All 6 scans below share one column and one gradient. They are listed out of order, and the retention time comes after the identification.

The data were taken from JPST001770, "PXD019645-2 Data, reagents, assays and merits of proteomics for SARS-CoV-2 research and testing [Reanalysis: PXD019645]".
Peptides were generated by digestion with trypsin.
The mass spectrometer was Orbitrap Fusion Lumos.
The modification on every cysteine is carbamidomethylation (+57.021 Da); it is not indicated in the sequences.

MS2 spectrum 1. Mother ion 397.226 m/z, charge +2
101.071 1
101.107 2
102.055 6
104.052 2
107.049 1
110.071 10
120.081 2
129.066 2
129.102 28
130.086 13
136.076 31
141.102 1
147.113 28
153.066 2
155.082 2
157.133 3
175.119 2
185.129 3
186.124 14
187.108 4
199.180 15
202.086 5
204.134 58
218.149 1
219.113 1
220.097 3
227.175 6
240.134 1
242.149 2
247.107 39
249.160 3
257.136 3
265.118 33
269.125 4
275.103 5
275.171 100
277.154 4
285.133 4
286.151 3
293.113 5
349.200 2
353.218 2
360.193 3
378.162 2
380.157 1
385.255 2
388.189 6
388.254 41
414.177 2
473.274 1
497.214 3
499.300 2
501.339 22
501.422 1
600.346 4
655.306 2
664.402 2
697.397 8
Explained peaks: 147.113 y1+; 204.134 y2+; 275.171 y3+; 388.254 y4+; 501.339 y5+; 664.402 y6+; 293.113 b2+; 129.102 y1-H2O+; 130.086 y1-NH3+; 186.124 y2-H2O+; 187.108 y2-NH3+; 275.103 b2-H2O+; 388.189 b3-H2O+; 102.055 a1+; 265.118 a2+; 101.071 internal AG-CO; 129.066 internal AG; 157.133 internal IA-CO; 185.129 internal IA; 199.180 internal LI-CO; 227.175 internal LI; 242.149 internal IAG; 249.160 internal YL-CO; 277.154 internal YL; 101.107 imm K; 136.076 imm Y
First choice: EYLIAGK
Confidence: confident
Other possibilities: none in contention
Retention time: 7.1 min

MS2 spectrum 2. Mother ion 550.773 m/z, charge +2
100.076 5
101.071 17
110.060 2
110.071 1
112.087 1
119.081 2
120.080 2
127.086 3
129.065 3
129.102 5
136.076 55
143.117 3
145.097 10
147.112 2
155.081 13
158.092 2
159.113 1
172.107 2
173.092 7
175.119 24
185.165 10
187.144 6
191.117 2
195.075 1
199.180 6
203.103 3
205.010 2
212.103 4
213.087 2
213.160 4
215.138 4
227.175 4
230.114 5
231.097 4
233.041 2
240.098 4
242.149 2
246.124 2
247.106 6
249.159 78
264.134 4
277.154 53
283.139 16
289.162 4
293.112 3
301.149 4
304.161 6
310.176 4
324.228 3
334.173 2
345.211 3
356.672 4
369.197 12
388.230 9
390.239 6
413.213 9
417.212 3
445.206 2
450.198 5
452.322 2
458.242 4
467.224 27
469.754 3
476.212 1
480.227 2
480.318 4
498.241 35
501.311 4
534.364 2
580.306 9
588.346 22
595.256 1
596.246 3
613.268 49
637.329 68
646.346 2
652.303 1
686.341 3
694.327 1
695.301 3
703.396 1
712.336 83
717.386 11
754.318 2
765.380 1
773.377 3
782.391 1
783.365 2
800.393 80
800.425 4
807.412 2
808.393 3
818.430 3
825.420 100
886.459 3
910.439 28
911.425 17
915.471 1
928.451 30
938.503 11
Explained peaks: 175.119 y1+; 304.161 y2+; 467.224 y3+; 580.306 y4+; 637.329 y5+; 800.393 y6+; 928.451 y7+; 173.092 b2+; 301.149 b3+; 158.092 y1-NH3+; 450.198 y3-NH3+; 783.365 y6-NH3+; 910.439 y7-H2O+; 911.425 y7-NH3+; 155.081 b2-H2O+; 283.139 b3-H2O+; 145.097 a2+; 334.173 internal YGI; 101.071 imm Q; 112.087 imm R-NH3; 136.076 imm Y
First choice: ATQYGIYER
Confidence: confident
Other possibilities: none in contention
Retention time: 6.7 min

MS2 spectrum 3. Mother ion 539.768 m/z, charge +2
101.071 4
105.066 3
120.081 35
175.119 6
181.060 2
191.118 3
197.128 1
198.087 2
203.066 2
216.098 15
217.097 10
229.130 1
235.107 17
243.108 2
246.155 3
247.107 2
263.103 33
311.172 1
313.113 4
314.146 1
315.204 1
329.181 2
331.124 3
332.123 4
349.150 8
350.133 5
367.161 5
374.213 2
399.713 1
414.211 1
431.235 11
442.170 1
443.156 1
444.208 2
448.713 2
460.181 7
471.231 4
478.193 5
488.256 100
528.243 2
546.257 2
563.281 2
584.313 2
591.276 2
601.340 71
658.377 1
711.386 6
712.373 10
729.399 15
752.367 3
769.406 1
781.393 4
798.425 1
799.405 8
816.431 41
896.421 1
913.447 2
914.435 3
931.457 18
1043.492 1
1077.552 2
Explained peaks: 175.119 y1+; 246.155 y2+; 374.213 y3+; 431.235 y4+; 488.256 y5+; 601.340 y6+; 729.399 y7+; 816.431 y8+; 931.457 y9+; 263.103 b2+; 350.133 b3+; 478.193 b4+; 591.276 b5+; 229.130 y2-NH3+; 414.211 y4-NH3+; 471.231 y5-NH3+; 584.313 y6-NH3+; 712.373 y7-NH3+; 798.425 y8-H2O+; 799.405 y8-NH3+; 399.713 y8-H2O++; 913.447 y9-H2O+; 914.435 y9-NH3+; 332.123 b3-H2O+; 460.181 b4-H2O+; 235.107 a2+; 563.281 a5+; 198.087 internal SQ-H2O; 203.066 internal DS; 216.098 internal SQ; 243.108 internal GGQ; 311.172 internal SQL-H2O; 313.113 internal DSQ-H2O; 314.146 internal GGQA; 329.181 internal SQL; 331.124 internal DSQ; 444.208 internal DSQL; 101.071 imm Q; 120.081 imm F
First choice: FDSQLGGQAR
Confidence: confident
Other possibilities: none in contention
Retention time: 5.8 min

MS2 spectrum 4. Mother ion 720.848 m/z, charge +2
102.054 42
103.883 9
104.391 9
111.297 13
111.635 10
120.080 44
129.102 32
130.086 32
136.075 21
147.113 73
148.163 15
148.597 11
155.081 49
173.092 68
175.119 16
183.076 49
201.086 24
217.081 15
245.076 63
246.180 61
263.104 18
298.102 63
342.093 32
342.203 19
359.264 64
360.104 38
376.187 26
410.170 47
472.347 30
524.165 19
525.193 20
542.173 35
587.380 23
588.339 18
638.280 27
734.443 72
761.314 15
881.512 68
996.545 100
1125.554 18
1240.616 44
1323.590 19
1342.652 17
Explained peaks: 147.113 y1+; 246.180 y2+; 359.264 y3+; 472.347 y4+; 587.380 y5+; 734.443 y6+; 881.512 y7+; 996.545 y8+; 1240.616 y10+; 201.086 b2+; 129.102 y1-H2O+; 130.086 y1-NH3+; 183.076 b2-H2O+; 298.102 b3-H2O+; 542.173 b5-H2O+; 102.054 a1+; 173.092 a2+; 217.081 internal DE-CO; 245.076 internal DE; 263.104 internal DF; 342.093 internal DED-H2O; 342.203 internal DIL; 360.104 internal DED; 376.187 internal FDI; 410.170 internal DFF; 525.193 internal DFFD; 120.080 imm F
First choice: EADEDFFDILVK
Confidence: confident
Other possibilities: none in contention
Retention time: 16.4 min

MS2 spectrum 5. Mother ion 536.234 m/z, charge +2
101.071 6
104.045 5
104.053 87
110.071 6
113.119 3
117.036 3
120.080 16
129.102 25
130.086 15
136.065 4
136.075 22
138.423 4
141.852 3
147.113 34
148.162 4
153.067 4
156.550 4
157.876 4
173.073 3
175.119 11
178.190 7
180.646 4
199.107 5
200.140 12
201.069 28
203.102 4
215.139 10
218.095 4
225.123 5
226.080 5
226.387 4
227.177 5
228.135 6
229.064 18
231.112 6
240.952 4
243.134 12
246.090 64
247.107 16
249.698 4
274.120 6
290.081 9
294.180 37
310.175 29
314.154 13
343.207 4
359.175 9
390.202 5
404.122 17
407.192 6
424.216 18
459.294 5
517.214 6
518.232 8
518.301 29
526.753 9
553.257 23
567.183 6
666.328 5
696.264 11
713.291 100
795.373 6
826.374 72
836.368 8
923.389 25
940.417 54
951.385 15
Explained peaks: 147.113 y1+; 310.175 y2+; 424.216 y3+; 553.257 y4+; 713.291 y5+; 826.374 y6+; 940.417 y7+; 246.090 b2+; 359.175 b3+; 129.102 y1-H2O+; 130.086 y1-NH3+; 407.192 y3-NH3+; 696.264 y5-NH3+; 923.389 y7-NH3+; 229.064 b2-NH3+; 218.095 a2+; 200.140 internal NI-CO; 228.135 internal NI; 274.120 internal IC; 290.081 internal CE; 404.122 internal CEN; 567.183 internal CENY; 104.053 imm M; 136.075 imm Y
First choice: MNICENYK
Confidence: confident
Other possibilities: none in contention
Retention time: 6.3 min

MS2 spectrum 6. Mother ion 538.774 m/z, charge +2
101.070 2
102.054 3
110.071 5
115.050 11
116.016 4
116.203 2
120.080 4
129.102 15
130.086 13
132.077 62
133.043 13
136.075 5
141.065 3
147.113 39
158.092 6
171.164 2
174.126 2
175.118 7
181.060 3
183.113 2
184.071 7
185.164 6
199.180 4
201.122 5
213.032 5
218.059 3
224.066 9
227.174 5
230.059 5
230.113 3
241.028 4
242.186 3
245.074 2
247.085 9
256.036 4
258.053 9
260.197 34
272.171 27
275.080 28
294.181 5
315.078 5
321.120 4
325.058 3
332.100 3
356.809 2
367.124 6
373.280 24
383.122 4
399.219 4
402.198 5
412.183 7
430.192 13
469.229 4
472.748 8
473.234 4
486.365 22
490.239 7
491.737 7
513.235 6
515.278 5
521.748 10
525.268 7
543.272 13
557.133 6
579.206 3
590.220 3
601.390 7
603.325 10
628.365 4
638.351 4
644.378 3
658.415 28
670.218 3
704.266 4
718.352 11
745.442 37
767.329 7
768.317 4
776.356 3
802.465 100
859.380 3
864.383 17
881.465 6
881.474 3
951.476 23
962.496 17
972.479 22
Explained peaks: 147.113 y1+; 260.197 y2+; 373.280 y3+; 486.365 y4+; 601.390 y5+; 658.415 y6+; 745.442 y7+; 802.465 y8+; 962.496 y9+; 275.080 b2+; 332.100 b3+; 704.266 b7+; 129.102 y1-H2O+; 130.086 y1-NH3+; 242.186 y2-H2O+; 472.748 y9-H2O++; 473.234 y9-NH3++; 258.053 b2-NH3+; 315.078 b3-NH3+; 247.085 a2+; 199.180 internal IL-CO; 218.059 internal CG; 227.174 internal IL; 133.043 imm C(cam)
First choice: NCGSGDILLK
Confidence: confident
Other possibilities: none in contention
Retention time: 7.9 min